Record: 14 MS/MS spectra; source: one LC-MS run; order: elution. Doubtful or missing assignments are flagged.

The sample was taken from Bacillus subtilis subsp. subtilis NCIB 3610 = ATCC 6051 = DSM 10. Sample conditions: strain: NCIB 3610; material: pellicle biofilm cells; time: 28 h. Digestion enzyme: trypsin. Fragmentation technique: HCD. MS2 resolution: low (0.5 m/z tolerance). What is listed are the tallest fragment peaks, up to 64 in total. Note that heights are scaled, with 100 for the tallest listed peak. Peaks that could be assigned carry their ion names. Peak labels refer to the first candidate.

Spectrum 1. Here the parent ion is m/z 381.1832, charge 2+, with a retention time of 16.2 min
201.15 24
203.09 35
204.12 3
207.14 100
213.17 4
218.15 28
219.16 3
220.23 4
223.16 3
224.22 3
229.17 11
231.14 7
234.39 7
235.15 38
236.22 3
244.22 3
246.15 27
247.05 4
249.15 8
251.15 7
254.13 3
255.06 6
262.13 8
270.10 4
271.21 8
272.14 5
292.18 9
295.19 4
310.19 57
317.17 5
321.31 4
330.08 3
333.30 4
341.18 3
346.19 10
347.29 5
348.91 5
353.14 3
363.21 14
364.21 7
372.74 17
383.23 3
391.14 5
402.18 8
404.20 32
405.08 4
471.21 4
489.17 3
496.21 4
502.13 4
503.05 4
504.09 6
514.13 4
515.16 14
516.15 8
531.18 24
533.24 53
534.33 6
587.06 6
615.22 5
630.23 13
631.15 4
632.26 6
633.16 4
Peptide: unknown
Precursor neutral mass: 760.352 Da

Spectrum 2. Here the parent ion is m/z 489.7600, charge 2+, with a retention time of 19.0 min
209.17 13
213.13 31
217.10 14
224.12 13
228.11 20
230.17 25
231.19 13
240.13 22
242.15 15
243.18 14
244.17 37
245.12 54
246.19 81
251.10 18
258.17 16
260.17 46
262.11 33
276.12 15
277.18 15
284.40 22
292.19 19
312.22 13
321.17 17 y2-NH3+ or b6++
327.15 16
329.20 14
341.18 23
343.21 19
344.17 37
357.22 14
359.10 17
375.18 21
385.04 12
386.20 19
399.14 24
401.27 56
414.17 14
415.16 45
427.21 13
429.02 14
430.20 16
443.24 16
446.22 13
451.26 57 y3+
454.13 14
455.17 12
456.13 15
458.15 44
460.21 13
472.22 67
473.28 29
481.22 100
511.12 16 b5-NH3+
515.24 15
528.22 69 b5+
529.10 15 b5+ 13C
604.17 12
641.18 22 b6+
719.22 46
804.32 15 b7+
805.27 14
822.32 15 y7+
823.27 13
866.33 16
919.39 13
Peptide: RNAADIYR (confidence 0.25)
Precursor neutral mass: 977.505 Da

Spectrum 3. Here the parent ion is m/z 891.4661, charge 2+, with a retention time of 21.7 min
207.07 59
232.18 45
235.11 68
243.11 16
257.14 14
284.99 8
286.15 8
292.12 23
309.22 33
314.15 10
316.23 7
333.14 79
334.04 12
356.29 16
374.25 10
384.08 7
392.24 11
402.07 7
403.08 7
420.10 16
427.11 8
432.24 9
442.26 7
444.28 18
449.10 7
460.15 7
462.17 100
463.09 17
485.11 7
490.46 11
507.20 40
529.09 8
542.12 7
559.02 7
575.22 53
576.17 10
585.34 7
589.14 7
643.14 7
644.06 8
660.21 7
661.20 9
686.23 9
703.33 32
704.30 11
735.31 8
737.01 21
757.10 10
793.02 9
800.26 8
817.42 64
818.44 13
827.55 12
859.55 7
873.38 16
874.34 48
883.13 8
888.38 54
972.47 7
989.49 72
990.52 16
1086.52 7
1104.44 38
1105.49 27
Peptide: not identified
Precursor neutral mass: 1780.918 Da

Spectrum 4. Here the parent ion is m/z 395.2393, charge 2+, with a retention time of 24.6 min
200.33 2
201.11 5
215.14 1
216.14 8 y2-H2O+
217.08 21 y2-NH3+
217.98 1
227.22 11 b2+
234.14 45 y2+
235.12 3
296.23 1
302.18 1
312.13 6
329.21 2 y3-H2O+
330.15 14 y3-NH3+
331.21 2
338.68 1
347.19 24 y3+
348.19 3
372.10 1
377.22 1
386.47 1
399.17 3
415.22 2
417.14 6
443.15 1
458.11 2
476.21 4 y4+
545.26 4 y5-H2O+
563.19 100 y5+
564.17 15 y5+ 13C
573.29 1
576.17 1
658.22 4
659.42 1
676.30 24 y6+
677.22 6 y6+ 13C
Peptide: LISEISK (confidence 0.95)
Intensity explained: 84%; Bonds covered: 5 of 6; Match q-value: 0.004; Taxon: Bacillus subtilis; Precursor neutral mass: 788.464 Da

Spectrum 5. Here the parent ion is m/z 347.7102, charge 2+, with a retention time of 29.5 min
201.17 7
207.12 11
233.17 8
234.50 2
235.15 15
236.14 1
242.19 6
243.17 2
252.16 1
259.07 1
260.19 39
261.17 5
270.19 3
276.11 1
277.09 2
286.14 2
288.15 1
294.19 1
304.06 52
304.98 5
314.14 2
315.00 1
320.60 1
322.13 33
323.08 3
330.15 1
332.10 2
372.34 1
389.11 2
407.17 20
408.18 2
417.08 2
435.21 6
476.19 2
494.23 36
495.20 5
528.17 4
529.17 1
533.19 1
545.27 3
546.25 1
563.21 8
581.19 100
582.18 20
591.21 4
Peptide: none found
Precursor neutral mass: 693.406 Da

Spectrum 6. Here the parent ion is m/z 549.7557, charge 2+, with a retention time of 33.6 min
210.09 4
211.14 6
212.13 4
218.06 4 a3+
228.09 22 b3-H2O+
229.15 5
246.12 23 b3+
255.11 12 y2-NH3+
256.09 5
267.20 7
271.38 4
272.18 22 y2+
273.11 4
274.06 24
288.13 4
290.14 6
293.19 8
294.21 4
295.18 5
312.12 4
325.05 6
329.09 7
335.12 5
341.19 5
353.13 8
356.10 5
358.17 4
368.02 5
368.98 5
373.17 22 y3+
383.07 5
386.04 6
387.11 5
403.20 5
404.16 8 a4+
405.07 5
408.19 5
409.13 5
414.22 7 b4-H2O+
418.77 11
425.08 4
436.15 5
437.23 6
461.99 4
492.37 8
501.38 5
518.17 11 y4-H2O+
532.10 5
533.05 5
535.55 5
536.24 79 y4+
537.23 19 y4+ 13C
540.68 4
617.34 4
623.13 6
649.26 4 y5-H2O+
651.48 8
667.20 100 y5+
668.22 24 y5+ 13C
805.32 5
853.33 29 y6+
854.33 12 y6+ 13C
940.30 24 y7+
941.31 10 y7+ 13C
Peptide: GTSWMYTPR (confidence 0.98)
Intensity explained: 62%; Bonds covered: 6 of 8; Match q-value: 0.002; Taxon: Bacillus subtilis; Precursor neutral mass: 1097.497 Da

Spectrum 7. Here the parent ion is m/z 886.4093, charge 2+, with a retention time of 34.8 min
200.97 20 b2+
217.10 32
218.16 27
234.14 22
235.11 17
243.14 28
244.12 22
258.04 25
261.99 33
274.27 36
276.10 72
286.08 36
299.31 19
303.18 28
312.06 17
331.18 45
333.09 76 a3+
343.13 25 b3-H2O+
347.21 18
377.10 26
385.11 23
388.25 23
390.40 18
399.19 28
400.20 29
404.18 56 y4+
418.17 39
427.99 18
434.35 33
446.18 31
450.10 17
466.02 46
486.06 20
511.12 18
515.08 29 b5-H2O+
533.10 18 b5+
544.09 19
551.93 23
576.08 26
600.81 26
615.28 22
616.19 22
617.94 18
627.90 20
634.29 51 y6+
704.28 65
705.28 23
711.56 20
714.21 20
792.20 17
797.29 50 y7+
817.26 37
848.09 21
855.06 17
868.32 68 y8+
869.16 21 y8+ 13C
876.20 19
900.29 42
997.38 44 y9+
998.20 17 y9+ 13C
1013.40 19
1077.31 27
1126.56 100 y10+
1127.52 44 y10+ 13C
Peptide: VTC[+57.0215]DGIEEAYTESVAK (confidence 0.99)
Intensity explained: 31%; Bonds covered: 8 of 15; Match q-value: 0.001; Taxon: Bacillus subtilis; Precursor neutral mass: 1770.804 Da

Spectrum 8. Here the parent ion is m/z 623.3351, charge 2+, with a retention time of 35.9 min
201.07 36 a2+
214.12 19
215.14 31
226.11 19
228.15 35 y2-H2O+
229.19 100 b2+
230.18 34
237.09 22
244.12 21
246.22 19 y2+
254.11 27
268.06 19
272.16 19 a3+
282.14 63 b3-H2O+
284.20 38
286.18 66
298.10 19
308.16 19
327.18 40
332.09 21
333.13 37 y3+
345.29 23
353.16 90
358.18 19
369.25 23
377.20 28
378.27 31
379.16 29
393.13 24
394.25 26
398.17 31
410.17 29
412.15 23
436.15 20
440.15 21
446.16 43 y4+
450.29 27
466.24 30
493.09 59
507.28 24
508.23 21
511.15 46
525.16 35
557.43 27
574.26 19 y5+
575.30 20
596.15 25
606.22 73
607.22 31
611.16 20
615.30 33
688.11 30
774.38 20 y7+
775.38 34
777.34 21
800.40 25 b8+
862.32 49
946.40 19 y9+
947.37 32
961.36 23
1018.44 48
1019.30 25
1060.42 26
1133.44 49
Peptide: IDAGDSIQLSVK (confidence 0.70)
Precursor neutral mass: 1244.656 Da

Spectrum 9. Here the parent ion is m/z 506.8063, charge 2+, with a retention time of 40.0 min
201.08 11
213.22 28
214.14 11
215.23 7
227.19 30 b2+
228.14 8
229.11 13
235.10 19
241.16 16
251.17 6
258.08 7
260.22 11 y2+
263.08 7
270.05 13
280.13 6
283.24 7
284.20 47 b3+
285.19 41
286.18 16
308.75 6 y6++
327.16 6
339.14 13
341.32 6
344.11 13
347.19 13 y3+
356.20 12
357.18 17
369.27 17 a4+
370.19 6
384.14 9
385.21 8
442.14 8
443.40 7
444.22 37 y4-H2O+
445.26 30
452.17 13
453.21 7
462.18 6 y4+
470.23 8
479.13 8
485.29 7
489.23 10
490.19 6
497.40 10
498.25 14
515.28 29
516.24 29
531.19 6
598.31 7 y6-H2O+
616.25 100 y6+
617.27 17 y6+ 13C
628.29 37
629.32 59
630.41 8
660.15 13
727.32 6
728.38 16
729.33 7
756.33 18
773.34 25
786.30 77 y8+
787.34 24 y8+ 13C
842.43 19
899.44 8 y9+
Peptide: LIGLPGDSIK (confidence 0.45) / IIGLPGDSIK (confidence 0.45)
Precursor neutral mass: 1011.598 Da

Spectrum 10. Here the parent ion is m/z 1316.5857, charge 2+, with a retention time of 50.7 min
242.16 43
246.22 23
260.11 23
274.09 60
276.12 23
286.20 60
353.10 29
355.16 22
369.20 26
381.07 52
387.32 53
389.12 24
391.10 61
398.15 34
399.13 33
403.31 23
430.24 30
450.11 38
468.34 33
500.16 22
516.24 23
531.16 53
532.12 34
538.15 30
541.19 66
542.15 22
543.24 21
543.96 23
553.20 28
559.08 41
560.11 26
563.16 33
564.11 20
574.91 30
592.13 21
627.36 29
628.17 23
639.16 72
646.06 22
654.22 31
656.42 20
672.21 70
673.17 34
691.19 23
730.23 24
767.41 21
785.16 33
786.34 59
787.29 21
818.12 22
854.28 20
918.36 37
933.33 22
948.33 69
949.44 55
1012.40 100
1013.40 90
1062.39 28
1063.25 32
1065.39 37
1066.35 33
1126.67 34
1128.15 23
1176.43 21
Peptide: none found
Precursor neutral mass: 2631.157 Da

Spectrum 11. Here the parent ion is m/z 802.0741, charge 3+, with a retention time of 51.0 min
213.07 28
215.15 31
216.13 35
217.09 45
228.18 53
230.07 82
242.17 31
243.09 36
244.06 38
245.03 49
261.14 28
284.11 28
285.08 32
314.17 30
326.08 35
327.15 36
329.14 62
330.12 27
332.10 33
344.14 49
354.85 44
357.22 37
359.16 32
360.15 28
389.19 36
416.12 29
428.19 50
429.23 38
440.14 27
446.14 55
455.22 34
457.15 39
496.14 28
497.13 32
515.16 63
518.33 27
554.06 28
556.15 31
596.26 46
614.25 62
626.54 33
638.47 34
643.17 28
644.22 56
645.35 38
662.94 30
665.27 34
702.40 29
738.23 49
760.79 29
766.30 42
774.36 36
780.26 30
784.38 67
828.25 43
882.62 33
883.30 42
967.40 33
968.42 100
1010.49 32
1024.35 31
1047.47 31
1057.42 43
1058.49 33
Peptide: not identified
Precursor neutral mass: 2403.200 Da

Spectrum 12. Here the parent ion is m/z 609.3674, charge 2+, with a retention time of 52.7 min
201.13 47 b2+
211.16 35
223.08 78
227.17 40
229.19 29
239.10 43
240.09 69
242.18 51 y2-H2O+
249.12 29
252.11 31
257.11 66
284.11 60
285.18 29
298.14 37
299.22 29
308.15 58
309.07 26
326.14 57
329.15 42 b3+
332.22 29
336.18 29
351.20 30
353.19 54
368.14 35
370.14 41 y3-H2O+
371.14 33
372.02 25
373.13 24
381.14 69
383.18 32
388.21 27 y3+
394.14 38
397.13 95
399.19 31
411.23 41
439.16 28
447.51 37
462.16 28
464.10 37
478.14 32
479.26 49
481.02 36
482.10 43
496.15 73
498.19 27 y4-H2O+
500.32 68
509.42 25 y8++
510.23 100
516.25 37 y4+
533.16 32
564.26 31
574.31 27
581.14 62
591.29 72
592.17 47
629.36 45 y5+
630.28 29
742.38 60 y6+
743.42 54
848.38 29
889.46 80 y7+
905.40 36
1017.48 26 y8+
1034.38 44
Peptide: SLQFLIQQLK (confidence 0.85)
Intensity explained: 18%; Bonds covered: 6 of 9; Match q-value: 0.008; Taxon: Bacillus subtilis; Precursor neutral mass: 1216.720 Da

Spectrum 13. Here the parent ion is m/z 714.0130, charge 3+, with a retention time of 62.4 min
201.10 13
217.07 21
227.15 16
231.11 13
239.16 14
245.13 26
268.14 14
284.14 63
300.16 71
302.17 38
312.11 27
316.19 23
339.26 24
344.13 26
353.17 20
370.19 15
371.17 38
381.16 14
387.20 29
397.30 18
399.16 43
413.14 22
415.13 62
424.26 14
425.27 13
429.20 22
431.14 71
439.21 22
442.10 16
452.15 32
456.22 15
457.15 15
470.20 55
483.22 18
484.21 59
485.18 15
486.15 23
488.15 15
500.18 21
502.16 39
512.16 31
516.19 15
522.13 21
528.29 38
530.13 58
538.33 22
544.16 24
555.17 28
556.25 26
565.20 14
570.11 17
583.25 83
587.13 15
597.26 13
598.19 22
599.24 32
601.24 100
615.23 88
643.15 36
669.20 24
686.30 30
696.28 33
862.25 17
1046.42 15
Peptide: not identified
Precursor neutral mass: 2139.017 Da

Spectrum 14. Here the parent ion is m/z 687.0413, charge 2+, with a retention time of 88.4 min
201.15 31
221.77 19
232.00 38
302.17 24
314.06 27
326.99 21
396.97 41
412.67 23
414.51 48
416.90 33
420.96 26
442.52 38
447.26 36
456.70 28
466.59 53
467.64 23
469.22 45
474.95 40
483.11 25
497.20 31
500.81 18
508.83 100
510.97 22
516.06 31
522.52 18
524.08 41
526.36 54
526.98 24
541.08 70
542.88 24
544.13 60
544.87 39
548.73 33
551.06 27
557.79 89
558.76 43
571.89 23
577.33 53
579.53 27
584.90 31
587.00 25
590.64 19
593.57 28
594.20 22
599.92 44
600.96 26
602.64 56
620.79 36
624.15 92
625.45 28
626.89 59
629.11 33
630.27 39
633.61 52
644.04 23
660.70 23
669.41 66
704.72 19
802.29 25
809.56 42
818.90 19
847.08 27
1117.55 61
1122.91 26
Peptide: no peptide assigned
Precursor neutral mass: 1372.068 Da